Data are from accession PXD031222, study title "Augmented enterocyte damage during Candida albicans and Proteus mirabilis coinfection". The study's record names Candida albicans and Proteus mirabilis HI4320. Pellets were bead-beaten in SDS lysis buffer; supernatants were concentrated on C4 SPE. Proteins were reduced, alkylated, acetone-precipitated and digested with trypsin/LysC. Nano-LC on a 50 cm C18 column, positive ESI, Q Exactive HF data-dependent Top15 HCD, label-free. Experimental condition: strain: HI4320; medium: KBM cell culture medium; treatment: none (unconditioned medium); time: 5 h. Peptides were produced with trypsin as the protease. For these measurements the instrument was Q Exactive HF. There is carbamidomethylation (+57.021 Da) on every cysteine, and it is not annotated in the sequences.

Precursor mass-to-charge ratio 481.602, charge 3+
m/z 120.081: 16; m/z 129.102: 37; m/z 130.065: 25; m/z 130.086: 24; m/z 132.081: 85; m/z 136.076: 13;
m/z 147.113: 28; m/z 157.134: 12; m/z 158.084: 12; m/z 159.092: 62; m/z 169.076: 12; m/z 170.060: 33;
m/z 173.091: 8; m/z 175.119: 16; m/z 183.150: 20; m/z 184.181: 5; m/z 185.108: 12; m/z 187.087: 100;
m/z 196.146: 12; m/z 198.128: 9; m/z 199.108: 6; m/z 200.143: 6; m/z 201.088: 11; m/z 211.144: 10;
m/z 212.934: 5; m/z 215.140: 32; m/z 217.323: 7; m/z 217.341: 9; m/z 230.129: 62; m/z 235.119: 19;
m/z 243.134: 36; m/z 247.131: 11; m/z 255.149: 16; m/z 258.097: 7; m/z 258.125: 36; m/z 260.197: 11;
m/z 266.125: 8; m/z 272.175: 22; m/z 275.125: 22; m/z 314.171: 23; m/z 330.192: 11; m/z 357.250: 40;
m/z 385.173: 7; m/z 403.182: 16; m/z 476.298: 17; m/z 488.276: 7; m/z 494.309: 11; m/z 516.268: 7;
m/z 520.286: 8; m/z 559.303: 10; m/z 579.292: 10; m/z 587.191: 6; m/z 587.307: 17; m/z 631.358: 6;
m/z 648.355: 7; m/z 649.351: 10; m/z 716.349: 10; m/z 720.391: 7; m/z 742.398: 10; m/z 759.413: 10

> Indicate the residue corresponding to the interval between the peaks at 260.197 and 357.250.
Delta = 97.053; match: proline (P) (residue mass 97.053).

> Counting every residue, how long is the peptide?
A total of 12 residues.

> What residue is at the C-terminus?
K (lysine).

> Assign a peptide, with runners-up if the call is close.
AWIEAIQHHPLK
Assignment confidence: high

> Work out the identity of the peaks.
  147.113 y(1)
  260.197 y(2)
  357.250 y(3)
  494.309 y(4)
  258.125 b(2)
  129.102 y(1)-H2O
  130.086 y(1)-NH3
  476.298 y(4)-H2O
  742.398 y(6)-NH3
  230.129 a(2)
  314.171 internal IEA
  403.182 internal QHH
  516.268 internal IQHH
  159.092 imm W

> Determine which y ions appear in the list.
y1, y2, y3 and y4.

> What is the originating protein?
L-seryl-tRNA(Sec) selenium transferase (selA, B4F0S0, Proteus mirabilis), residues 310 to 321.